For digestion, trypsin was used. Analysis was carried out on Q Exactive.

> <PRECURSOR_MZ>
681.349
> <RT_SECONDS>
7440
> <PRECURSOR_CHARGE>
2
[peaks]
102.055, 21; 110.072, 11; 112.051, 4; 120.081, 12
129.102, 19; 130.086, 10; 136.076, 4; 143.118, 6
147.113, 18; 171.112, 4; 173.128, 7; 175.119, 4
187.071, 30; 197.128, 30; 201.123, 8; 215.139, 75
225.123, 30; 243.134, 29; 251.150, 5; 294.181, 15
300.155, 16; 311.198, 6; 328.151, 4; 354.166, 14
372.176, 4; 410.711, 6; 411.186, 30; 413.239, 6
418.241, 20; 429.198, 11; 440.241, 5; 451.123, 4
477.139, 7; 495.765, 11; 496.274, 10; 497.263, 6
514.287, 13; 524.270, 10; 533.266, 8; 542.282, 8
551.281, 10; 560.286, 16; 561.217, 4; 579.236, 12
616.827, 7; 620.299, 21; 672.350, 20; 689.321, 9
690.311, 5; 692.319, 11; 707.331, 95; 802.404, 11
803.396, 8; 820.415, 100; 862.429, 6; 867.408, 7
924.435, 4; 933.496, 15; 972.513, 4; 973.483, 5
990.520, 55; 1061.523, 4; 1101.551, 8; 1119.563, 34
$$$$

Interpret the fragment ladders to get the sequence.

Precursor neutral mass is 1360.683 Da (m/z 681.349, charge state 2+).

y series (read from the C-terminus; start 19.018, water plus a proton):
y1 147.113: +128.095 = K
y3 418.241: +271.128 = perhaps D + R (order unknown)
y4 533.266: +115.025 = D
y5 620.299: +87.033 = S
y6 707.331: +87.032 = S
y7 820.415: +113.084 = L/I
y8 933.496: +113.081 = L/I
y9 990.520: +57.024 = G
y10 1119.563: +129.043 = E
Subtract the last y ion from the whole peptide (MH+): 242.13 = perhaps E + L/I, or K + N (order unknown)

b ladder from the N-terminus, baseline proton = 1.007:
b2 243.134: +242.127 = perhaps E + L/I, or K + N (order unknown)
b3 372.176: +129.042 = E
b4 429.198: +57.022 = G
b5 542.282: +113.084 = L/I

Together the steps give (242.127 Da)EGLLSSD(271.128 Da)K, with each open stretch written as its mass. Each L may be isoleucine.

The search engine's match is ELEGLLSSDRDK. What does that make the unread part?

Gap 242.127 -> EL (242.127)
Gap 271.128 -> RD (271.128)
Calculated mass 1360.683 Da; observed 1360.683 Da.

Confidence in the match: near certain, 99%
Marked peaks: 147.113 y1+; 418.241 y3+; 533.266 y4+; 620.299 y5+; 707.331 y6+; 354.166 y6++; 820.415 y7+; 410.711 y7++; 933.496 y8+; 990.520 y9+; 495.765 y9++; 1119.563 y10+; 560.286 y10++; 616.827 y11++; 243.134 b2+; 372.176 b3+; 429.198 b4+; 542.282 b5+; 129.102 y1-H2O+; 130.086 y1-NH3+; 689.321 y6-H2O+; 802.404 y7-H2O+; 803.396 y7-NH3+; 972.513 y9-H2O+; 1101.551 y10-H2O+; 551.281 y10-H2O++; 225.123 b2-H2O+; 411.186 b4-H2O+; 524.270 b5-H2O+; 102.055 a1+; 215.139 a2+; 514.287 a5+; 143.118 int. GL-CO; 171.112 int. GL; 173.128 int. LS-CO; 187.071 int. EG; 201.123 int. LS; 300.155 int. LEG; 413.239 int. LEGL